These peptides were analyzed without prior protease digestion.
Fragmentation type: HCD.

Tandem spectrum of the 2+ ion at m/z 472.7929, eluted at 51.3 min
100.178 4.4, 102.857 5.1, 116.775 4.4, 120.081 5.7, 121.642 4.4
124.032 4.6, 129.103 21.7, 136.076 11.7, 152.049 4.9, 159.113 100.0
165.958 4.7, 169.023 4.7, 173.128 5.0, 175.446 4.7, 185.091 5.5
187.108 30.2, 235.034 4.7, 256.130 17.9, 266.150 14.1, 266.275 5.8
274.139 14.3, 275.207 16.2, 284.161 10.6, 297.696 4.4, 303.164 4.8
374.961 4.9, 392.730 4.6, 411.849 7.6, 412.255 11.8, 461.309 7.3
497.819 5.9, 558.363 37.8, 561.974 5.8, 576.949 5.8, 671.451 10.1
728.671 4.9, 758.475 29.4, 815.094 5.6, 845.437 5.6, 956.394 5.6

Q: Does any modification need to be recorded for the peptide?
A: None to report.

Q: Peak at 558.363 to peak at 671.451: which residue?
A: They sit 113.088 apart, and that matches leucine or isoleucine (L/I) (residue mass 113.084).

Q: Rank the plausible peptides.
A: SVSLPSVKK
Posterior probability: 99%

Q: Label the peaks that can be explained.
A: {"y1-18": 129.10, "a2": 159.11, "int. PS": 185.09, "b2": 187.11, "b3-18": 256.13, "int. PSV-18": 266.15, "b3": 274.14, "y2": 275.21, "int. PSV": 284.16, "int. PSVK": 412.26, "y4": 461.31, "y5": 558.36, "y6": 671.45, "y7": 758.48}